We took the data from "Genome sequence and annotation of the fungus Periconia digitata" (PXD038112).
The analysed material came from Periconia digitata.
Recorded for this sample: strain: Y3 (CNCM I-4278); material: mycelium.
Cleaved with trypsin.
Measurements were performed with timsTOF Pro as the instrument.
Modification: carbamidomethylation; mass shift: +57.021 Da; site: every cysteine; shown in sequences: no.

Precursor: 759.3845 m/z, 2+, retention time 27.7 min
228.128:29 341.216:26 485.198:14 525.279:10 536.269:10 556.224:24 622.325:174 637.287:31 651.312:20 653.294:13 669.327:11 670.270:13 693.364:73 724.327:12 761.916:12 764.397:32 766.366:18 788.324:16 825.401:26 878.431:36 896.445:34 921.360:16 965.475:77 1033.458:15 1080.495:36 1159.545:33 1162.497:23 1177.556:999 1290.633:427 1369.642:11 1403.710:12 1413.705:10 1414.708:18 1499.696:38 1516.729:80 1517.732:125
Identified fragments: b2 (228.13), b3 (341.22), int PDSNA (485.20), y5 (525.28), b5-NH3 (536.27), y6 (622.33), y7 (693.36), y8 (764.40), b8 (825.40), y9 (878.43), b9 (896.45), y10 (965.48), y11 (1080.50), y12-H2O (1159.55), y12 (1177.56), y13 (1290.63), y14 (1403.71)
Ranking:
- NILPDSNAAPALQGH, high
Elemental formula: C65H104N20O22
Backbone bonds with an ion: 10 of 14
From protein: RPEL repeat protein (PDIGIT_LOCUS8817, A0A9W4UJB1)
Organism: Periconia digitata
Order not fixed by the main ion series: A11-H15